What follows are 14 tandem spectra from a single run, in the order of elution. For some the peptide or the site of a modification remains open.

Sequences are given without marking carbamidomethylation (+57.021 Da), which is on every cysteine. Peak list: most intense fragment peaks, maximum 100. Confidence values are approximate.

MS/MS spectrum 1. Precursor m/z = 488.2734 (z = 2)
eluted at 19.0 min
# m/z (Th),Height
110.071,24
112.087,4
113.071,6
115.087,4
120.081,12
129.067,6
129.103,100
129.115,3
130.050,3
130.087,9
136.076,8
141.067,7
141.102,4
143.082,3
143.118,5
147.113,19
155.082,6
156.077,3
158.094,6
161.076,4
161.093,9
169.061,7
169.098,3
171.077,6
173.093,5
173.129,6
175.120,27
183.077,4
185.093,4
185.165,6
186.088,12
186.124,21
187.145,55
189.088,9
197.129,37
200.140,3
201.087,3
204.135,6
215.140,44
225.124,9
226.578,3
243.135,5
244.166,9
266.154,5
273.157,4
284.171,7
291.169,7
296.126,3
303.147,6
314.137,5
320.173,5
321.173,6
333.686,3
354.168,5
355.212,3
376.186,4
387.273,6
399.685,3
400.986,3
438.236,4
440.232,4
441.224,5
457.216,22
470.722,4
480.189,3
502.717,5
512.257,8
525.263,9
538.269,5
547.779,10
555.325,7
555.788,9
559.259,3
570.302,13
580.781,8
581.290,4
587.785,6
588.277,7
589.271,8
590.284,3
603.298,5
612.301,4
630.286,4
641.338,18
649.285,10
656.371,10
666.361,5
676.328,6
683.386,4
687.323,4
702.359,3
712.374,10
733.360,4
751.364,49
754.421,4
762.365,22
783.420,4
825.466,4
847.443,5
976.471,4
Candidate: KAE[-18.0106]MFLVR, very low, 25%
Precursor neutral mass: 974.532 Da
Peak identities: 175.120: y(1), 387.273: y(3), 847.443: y(7), 200.140: b(2), 589.271: b(5), 702.359: b(6), 158.094: y(1)-NH3, 783.420: b(7)-H2O, 112.087: imm. R-NH3, 120.081: imm. F

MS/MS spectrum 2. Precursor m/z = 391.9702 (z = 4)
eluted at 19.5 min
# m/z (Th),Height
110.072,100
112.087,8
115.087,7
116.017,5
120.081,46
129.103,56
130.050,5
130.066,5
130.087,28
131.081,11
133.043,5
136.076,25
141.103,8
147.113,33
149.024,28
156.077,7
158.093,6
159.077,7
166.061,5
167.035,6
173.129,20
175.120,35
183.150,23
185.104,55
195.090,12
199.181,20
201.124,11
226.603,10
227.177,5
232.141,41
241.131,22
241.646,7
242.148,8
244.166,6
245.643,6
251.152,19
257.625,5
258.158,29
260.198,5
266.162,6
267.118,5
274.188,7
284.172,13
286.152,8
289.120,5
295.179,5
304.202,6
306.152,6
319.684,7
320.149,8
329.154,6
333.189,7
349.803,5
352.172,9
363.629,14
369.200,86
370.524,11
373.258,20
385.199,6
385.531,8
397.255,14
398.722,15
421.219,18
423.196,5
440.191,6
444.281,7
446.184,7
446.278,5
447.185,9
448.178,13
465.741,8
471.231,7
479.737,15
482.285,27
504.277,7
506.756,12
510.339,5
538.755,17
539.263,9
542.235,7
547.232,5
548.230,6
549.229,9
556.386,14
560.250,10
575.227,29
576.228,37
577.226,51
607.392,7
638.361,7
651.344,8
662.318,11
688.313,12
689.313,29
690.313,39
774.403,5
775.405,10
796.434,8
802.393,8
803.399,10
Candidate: KECKPN[+0.9840]SLPILHK, moderate, 70%
Precursor neutral mass: 1563.852 Da
Peak identities: 147.113: y(1), 284.172: y(2), 397.255: y(3), 510.339: y(4), 607.392: y(5), 304.202: y(5)²⁺, 423.196: b(7)²⁺, 479.737: b(8)²⁺, 129.103: y(1)-H2O, 130.087: y(1)-NH3, 266.162: y(2)-H2O, 471.231: b(8)-NH3²⁺, 110.072: imm. H, 133.043: imm. C(cam)

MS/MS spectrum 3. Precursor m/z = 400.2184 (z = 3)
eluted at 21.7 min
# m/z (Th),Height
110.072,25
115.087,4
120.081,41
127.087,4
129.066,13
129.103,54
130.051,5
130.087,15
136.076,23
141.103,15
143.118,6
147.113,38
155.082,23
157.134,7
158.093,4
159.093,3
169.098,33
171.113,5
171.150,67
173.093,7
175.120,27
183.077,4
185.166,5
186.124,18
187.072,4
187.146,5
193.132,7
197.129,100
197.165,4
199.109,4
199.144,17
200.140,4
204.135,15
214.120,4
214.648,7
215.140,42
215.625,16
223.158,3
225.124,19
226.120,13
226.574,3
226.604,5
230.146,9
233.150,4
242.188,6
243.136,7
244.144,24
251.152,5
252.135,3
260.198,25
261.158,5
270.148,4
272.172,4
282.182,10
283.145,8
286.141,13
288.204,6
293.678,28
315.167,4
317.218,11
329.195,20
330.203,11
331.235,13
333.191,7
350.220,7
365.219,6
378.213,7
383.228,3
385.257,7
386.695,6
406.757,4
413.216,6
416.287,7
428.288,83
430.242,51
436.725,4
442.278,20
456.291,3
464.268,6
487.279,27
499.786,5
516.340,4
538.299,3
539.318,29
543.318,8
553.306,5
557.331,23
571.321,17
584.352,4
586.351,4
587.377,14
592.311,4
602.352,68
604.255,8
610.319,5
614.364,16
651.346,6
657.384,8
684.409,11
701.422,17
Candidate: EAADKLQ[+0.9840]GPLR, high, 90%
Modifications: deamidation on Q7; Organism: Arabidopsis thaliana; Precursor neutral mass: 1197.633 Da; Residues whose order the peaks leave open: E1-A2
Peak identities: 175.120: y(1), 288.204: y(2), 385.257: y(3), 193.132: y(3)²⁺, 442.278: y(4), 571.321: y(5), 684.409: y(6), 406.757: y(7)²⁺, 464.268: y(8)²⁺, 499.786: y(9)²⁺, 158.093: y(1)-NH3, 183.077: b(2)-H2O, 610.319: b(6)-H2O, 173.093: a(2)

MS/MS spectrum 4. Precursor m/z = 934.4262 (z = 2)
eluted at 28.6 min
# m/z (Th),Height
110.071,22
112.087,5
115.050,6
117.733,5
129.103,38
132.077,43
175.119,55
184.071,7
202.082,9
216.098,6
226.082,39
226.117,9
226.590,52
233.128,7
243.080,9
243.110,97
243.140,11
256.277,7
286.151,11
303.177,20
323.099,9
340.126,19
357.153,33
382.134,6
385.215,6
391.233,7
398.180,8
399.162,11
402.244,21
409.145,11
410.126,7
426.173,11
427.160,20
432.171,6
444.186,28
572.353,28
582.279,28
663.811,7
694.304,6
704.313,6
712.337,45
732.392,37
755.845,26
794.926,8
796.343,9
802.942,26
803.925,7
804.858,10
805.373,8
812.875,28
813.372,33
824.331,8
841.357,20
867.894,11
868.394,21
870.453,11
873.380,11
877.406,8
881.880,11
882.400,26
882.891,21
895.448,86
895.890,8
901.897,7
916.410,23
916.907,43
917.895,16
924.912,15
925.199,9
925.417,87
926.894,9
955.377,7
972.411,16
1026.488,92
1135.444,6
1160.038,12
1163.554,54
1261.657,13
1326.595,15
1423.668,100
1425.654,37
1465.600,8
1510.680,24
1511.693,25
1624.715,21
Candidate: NQNSPYHMYCGIVQR at M+1, very high, 99%
Modifications: only the fixed ones; Precursor neutral mass: 1866.838 Da (M+1 peak); Residues whose order the peaks leave open: N1-Q2, G11-I12
Peak identities: 175.119: y(1), 303.177: y(2), 402.244: y(3), 572.353: y(5), 732.392: y(6), 895.448: y(7), 1026.488: y(8), 1163.554: y(9), 582.279: y(9)²⁺, 1326.595: y(10), 663.811: y(10)²⁺, 1423.668: y(11), 712.337: y(11)²⁺, 1510.680: y(12), 755.845: y(12)²⁺, 1624.715: y(13), 812.875: y(13)²⁺, 243.110: b(2), 357.153: b(3), 444.186: b(4), 704.313: b(6), 841.357: b(7), 972.411: b(8), 1135.444: b(9), 1465.600: b(12), 286.151: y(2)-NH3, 385.215: y(3)-NH3, 867.894: y(14)-H2O²⁺, 868.394: y(14)-NH3²⁺, 226.082: b(2)-NH3, 340.126: b(3)-NH3, 426.173: b(4)-H2O, 427.160: b(4)-NH3, 824.331: b(7)-NH3, 955.377: b(8)-NH3, 924.912: precursor-H2O²⁺, 925.417: precursor-NH3²⁺, 184.071: NS-H2O internal, 202.082: NS internal, 432.171: YHM internal, 110.071: imm. H, 112.087: imm. R-NH3, 813.372: y(13)²⁺ M+1, 1511.693: y(12) M+1

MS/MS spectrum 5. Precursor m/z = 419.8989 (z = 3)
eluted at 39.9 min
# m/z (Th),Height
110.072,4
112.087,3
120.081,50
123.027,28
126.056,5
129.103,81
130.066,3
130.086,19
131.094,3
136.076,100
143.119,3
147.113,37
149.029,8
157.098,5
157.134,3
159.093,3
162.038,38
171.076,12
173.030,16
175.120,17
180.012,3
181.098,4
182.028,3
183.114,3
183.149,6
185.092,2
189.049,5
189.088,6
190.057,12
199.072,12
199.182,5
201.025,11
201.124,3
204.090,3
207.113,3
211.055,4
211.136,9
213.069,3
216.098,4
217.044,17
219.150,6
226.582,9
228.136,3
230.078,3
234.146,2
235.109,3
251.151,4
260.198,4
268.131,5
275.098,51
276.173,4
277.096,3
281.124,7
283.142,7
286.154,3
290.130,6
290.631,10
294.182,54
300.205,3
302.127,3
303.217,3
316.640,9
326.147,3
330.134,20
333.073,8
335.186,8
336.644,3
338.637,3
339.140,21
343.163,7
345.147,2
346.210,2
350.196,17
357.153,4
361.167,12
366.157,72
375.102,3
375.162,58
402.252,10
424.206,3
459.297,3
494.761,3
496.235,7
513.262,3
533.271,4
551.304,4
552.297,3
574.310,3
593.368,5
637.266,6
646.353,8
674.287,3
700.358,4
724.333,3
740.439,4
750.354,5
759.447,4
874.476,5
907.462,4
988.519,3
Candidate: GVLNDLLDN[+0.9840]RK, high, 85%
Modifications: deamidation on N9; Organism: Arabidopsis thaliana; Precursor neutral mass: 1256.675 Da; Residues whose order the peaks leave open: G1-V2, D8-N9
Peak identities: 147.113: y(1), 303.217: y(2), 533.271: y(4), 646.353: y(5), 759.447: y(6), 874.476: y(7), 988.519: y(8), 494.761: y(8)²⁺, 551.304: y(9)²⁺, 157.098: b(2), 130.086: y(1)-NH3, 129.103: a(2), 112.087: imm. R-NH3

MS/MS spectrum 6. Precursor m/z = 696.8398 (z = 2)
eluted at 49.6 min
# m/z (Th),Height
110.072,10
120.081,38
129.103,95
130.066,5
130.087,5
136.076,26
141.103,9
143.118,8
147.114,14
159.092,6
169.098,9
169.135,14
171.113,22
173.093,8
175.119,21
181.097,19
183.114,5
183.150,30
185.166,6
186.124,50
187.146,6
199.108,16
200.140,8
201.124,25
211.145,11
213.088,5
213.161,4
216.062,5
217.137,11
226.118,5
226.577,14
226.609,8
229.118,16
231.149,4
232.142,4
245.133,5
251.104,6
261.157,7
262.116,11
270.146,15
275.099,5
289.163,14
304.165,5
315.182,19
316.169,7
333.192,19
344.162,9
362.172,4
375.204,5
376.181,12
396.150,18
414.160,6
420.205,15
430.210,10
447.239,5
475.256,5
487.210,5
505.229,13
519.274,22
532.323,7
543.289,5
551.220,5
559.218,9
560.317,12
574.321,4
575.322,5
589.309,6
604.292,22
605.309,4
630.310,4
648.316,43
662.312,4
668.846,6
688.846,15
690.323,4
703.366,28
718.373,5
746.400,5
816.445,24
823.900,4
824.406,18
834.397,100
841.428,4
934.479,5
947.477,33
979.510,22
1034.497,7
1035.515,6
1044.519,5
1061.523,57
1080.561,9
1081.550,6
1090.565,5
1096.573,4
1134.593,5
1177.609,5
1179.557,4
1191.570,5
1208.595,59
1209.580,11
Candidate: [+43.0058]-GDPTYLVVENDK, high, 85%
Modifications: carbamylation on the N-terminus; Precursor neutral mass: 1391.665 Da; Residues whose order the peaks leave open: G1-D2, N10-D11
Peak identities: 147.114: y(1), 376.181: y(3), 505.229: y(4), 604.292: y(5), 703.366: y(6), 816.445: y(7), 979.510: y(8), 1080.561: y(9), 1177.609: y(10), 589.309: y(10)²⁺, 216.062: b(2), 414.160: b(4), 690.323: b(6), 129.103: y(1)-H2O, 130.087: y(1)-NH3, 487.210: y(4)-H2O, 396.150: b(4)-H2O, 559.218: b(5)-H2O, 662.312: a(6), 136.076: imm. Y

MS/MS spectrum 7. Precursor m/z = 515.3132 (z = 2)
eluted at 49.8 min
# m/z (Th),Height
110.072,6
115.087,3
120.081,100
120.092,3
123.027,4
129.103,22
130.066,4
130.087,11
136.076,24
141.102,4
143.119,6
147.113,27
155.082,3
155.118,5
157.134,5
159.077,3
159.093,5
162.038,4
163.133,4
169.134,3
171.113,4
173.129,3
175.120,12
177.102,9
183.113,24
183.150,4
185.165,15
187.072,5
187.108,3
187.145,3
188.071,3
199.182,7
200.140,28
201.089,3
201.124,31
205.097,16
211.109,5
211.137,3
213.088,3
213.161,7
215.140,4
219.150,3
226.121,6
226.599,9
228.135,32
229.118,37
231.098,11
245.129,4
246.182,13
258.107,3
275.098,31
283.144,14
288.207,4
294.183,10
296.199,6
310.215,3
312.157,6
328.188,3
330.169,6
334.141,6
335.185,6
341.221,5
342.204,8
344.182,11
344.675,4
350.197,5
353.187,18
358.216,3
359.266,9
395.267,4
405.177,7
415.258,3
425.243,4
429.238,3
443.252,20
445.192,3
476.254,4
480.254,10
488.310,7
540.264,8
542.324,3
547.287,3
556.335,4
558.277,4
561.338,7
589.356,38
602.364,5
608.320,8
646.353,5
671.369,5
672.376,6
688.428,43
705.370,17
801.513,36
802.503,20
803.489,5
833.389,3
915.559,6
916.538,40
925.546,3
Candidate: IN[+0.9840]IVTEIVK, very high, 98%
Modifications: deamidation on N2; Organism: Arabidopsis thaliana; Precursor neutral mass: 1028.612 Da; Residues whose order the peaks leave open: none
Peak identities: 147.113: y(1), 246.182: y(2), 359.266: y(3), 488.310: y(4), 589.356: y(5), 688.428: y(6), 801.513: y(7), 916.538: y(8), 229.118: b(2), 342.204: b(3), 542.324: b(5), 671.369: b(6), 129.103: y(1)-H2O, 130.087: y(1)-NH3, 211.109: b(2)-H2O, 201.124: a(2), 312.157: VTE-H2O internal, 328.188: N[+0.9840]IV internal, 330.169: VTE internal, 344.182: TEI internal, 429.238: N[+0.9840]IVT internal, 443.252: IVTE internal

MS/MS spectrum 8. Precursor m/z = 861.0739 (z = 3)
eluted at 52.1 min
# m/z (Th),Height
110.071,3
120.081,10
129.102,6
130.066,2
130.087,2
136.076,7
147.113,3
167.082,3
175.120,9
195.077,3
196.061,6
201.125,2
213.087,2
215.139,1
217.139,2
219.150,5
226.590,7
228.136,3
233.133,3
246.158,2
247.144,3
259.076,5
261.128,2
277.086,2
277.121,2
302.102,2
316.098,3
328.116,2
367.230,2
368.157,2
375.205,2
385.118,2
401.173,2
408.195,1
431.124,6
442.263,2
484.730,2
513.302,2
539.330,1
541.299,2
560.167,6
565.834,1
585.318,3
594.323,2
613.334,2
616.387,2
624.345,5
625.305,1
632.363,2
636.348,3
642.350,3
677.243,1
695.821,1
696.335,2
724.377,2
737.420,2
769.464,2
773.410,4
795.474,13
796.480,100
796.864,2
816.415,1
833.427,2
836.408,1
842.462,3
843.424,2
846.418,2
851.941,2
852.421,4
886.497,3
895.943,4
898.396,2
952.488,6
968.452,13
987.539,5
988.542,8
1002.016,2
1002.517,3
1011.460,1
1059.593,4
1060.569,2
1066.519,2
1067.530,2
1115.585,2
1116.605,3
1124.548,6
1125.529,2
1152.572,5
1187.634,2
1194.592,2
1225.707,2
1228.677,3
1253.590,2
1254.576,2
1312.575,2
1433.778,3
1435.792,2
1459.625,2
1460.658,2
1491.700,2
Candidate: EM[+15.9949]GDEVIVVTTHEGVPEEFYGAR at M+1, very high, 99%
Modifications: oxidation on M2; Precursor neutral mass: 2580.200 Da (M+1 peak); Residues whose order the peaks leave open: E1-M2, G3-D4, P16-G21
Peak identities: 175.120: y(1), 246.158: y(2), 968.452: y(8), 484.730: y(8)²⁺, 1067.530: y(9), 1124.548: y(10), 1253.590: y(11), 695.821: y(12)²⁺, 1491.700: y(13), 796.864: y(14)²⁺, 846.418: y(15)²⁺, 895.943: y(16)²⁺, 952.488: y(17)²⁺, 1002.016: y(18)²⁺, 1066.519: y(19)²⁺, 1152.572: y(21)²⁺, 277.086: b(2), 677.243: b(6), 213.087: b(2)-CH4SO, 259.076: b(2)-H2O, 316.098: b(3)-H2O, 431.124: b(4)-H2O, 560.167: b(5)-H2O, 302.102: GDE internal, 368.157: THE internal, 110.071: imm. H, 120.081: imm. F, 136.076: imm. Y, 1002.517: y(18)²⁺ M+1

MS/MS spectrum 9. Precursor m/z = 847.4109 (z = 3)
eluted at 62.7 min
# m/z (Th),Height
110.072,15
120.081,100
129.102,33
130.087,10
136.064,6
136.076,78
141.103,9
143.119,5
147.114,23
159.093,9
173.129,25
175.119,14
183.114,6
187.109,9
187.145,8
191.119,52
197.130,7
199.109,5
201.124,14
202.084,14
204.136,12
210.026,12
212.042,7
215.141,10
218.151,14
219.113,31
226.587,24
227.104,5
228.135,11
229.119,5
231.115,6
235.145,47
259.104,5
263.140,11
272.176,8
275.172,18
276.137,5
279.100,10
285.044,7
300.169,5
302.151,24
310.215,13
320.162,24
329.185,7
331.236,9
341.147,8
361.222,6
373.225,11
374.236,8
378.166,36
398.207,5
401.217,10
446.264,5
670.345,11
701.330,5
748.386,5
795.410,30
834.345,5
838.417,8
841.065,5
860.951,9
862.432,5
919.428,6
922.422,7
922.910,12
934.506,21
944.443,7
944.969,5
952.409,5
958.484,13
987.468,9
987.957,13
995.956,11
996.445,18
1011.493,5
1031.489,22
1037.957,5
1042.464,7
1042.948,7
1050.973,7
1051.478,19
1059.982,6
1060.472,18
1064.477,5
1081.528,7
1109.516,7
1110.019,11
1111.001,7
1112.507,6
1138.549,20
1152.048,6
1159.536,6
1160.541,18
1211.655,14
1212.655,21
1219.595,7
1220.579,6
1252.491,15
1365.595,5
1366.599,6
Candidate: VYDVSSYMDEHPGGDDVLLAVAGK at M+3, high, 90%
Modifications: none; Precursor neutral mass: 2539.211 Da (M+3 peak); Residues whose order the peaks leave open: V1-Y2, V4-S5, S6-Y7, M8-H11, P12-A20
Peak identities: 147.114: y(1), 204.136: y(2), 275.172: y(3), 374.236: y(4), 1211.655: y(13), 862.432: y(17)²⁺, 987.468: y(19)²⁺, 263.140: b(2), 378.166: b(3), 129.102: y(1)-H2O, 130.087: y(1)-NH3, 187.109: y(2)-NH3, 1037.957: b(19)-H2O²⁺, 235.145: a(2), 228.135: VAG internal, 110.072: imm. H, 136.076: imm. Y, 1212.655: y(13) M+1

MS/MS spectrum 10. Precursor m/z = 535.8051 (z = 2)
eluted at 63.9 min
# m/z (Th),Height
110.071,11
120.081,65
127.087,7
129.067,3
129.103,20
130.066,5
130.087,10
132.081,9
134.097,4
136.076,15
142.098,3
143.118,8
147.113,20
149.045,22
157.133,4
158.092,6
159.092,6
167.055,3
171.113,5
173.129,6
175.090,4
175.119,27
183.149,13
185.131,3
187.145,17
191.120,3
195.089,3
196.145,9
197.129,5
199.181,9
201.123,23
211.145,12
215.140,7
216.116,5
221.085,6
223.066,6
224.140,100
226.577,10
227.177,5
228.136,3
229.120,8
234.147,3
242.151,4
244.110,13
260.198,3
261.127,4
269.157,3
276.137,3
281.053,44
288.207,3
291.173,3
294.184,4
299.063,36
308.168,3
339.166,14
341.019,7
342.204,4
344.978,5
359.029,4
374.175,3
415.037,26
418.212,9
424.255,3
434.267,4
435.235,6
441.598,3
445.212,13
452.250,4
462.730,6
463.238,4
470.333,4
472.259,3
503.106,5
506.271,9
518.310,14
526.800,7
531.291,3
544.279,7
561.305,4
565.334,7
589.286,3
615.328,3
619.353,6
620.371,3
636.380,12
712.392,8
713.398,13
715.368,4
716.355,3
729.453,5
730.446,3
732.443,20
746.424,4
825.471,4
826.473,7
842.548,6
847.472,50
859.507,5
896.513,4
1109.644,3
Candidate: LHPSALSAFK, low, 50%
Precursor neutral mass: 1069.596 Da
Peak identities: 147.113: y(1), 294.184: y(2), 452.250: y(4), 565.334: y(5), 636.380: y(6), 435.235: b(4), 506.271: b(5), 619.353: b(6), 129.103: y(1)-H2O, 130.087: y(1)-NH3, 526.800: precursor-H2O²⁺, 110.071: imm. H, 120.081: imm. F

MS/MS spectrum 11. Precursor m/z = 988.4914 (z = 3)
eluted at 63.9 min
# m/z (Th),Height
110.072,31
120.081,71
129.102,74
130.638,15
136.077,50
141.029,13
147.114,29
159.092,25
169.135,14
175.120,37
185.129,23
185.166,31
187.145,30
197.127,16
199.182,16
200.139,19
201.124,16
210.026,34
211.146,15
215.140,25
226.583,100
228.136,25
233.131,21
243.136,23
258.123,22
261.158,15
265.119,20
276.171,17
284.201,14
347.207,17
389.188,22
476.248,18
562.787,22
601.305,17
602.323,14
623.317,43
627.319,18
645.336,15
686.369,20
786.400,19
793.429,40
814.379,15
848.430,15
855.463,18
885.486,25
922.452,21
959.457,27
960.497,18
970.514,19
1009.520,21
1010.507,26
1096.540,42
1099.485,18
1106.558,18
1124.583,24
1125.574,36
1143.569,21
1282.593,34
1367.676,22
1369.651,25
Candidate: EYSFKPSTLAIELNSGESSEAVFEATR at M+1, high, 90%
Modifications: none; Precursor neutral mass: 2962.452 Da (M+1 peak); Residues whose order the peaks leave open: E1-A10, I11-S15, G16-E17, A21-V22
Peak identities: 175.120: y(1), 276.171: y(2), 347.207: y(3), 476.248: y(4), 623.317: y(5), 793.429: y(7), 922.452: y(8), 1096.540: y(10), 1282.593: y(12), 1124.583: b(10), 562.787: b(10)²⁺, 1106.558: b(10)-H2O, 265.119: a(2), 120.081: imm. F, 136.077: imm. Y

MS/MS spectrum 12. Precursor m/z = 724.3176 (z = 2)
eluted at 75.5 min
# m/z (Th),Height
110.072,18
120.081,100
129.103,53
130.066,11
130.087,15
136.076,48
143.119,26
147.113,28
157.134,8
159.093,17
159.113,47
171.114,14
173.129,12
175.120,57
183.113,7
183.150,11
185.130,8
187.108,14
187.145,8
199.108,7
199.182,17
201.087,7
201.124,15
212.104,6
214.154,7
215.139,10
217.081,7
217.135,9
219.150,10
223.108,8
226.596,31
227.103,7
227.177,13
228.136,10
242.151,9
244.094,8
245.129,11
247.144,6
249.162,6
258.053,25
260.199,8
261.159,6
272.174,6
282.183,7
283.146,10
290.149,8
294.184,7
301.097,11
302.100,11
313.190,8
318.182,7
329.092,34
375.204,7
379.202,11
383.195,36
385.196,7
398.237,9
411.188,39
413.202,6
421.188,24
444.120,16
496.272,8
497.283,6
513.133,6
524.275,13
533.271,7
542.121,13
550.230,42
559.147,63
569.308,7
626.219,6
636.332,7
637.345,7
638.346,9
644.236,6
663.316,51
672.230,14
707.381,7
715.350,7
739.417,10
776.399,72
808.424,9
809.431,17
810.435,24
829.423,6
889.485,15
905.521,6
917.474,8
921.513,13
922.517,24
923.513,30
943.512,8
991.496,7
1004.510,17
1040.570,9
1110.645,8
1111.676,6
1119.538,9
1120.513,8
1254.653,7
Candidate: CN[-17.0265]ADDILLEMDR, moderate, 75%
Precursor neutral mass: 1446.621 Da
Peak identities: 175.120: y(1), 290.149: y(2), 421.188: y(3), 550.230: y(4), 663.316: y(5), 776.399: y(6), 889.485: y(7), 1004.510: y(8), 1119.538: y(9), 258.053: b(2), 329.092: b(3), 444.120: b(4), 559.147: b(5), 672.230: b(6), 542.121: b(5)-NH3, 301.097: a(3), 644.236: a(6), 302.100: ADD internal

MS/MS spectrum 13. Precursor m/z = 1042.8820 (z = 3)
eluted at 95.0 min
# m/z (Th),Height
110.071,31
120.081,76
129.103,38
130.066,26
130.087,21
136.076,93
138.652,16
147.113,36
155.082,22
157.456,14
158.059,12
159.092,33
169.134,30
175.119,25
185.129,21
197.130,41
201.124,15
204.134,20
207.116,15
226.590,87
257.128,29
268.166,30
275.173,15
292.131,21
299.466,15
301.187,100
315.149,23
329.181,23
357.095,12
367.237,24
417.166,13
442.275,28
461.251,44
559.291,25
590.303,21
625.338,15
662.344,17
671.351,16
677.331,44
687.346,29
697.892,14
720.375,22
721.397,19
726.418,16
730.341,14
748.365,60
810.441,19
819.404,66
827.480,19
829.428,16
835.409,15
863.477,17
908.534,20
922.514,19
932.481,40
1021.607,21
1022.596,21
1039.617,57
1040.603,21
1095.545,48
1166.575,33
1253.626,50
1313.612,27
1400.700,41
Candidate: LAISLGGNTIVPVAYQQFSAYLAASEWQK at M+1, moderate, 75%; or LAISLGGNTIVPVAYQ[+0.9840]QFSAYLAASEWQK, very low, 15%; or LAISLGGNTIVPVAYQQ[+0.9840]FSAYLAASEWQK, very low, 10%
The 1 Da shift has two readings: isotope or deamidation.
Precursor neutral mass: 3125.624 Da (M+1 peak)
Peak identities, assuming the first: 147.113: y(1), 275.173: y(2), 461.251: y(3), 590.303: y(4), 677.331: y(5), 748.365: y(6), 819.404: y(7), 932.481: y(8), 1095.545: y(9), 1166.575: y(10), 1253.626: y(11), 1400.700: y(12), 185.129: b(2), 726.418: b(8), 1039.617: b(11), 129.103: y(1)-H2O, 130.087: y(1)-NH3, 367.237: b(4)-H2O, 810.441: b(9)-NH3, 1021.607: b(11)-H2O, 1022.596: b(11)-NH3, 169.134: VP-CO internal, 197.130: VP internal, 201.124: IS internal, 268.166: PVA internal, 292.131: YQ internal, 315.149: WQ internal, 329.181: NTI internal, 559.291: PVAYQ internal, 687.346: PVAYQQ internal, 120.081: imm. F, 136.076: imm. Y, 159.092: imm. W

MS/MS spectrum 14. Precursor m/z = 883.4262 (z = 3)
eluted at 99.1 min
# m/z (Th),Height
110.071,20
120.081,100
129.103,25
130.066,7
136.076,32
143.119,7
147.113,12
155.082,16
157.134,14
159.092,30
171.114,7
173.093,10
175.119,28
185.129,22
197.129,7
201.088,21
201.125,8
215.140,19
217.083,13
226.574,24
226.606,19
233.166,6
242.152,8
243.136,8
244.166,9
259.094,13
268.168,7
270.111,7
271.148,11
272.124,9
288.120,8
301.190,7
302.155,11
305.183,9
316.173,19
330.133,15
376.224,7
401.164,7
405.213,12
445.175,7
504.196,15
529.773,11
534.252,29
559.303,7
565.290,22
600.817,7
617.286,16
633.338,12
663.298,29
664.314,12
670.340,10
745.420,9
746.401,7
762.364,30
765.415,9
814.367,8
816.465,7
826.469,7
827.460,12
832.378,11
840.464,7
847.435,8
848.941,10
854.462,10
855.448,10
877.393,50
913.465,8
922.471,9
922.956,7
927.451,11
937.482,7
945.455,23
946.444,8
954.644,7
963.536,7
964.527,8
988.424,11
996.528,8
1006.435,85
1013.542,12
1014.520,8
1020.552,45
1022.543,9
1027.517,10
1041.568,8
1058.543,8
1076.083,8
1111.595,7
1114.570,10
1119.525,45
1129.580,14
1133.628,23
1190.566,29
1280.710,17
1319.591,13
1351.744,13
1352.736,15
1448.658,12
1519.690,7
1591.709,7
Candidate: TDTGEIGSALLAAEEAIEDVEETER, very high, 99%
Modifications: none; Precursor neutral mass: 2647.257 Da; Residues whose order the peaks leave open: T1-D2, T3-E5, G7-A9, T23-E24
Peak identities: 175.119: y(1), 405.213: y(3), 534.252: y(4), 663.298: y(5), 762.364: y(6), 877.393: y(7), 1006.435: y(8), 1119.525: y(9), 1190.566: y(10), 1319.591: y(11), 1448.658: y(12), 1519.690: y(13), 217.083: b(2), 504.196: b(5), 617.286: b(6), 832.378: b(9), 945.455: b(10), 1058.543: b(11), 1129.580: b(12), 988.424: y(8)-H2O, 814.367: b(9)-H2O, 927.451: b(10)-H2O, 270.111: TGE-H2O internal, 272.124: AAE internal, 288.120: TGE internal, 330.133: AEE internal

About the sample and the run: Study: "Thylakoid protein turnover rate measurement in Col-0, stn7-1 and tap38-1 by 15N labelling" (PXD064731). Derived from Arabidopsis thaliana. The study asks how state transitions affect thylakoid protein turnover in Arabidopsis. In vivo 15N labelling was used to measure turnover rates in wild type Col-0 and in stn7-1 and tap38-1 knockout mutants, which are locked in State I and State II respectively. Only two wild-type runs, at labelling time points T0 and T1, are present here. Sample details: strain: Col-0; genotype: wild type; treatment: 15N metabolic labelling. Digest: trypsin. Precursors were fragmented using HCD; instrument: Orbitrap Exploris 240.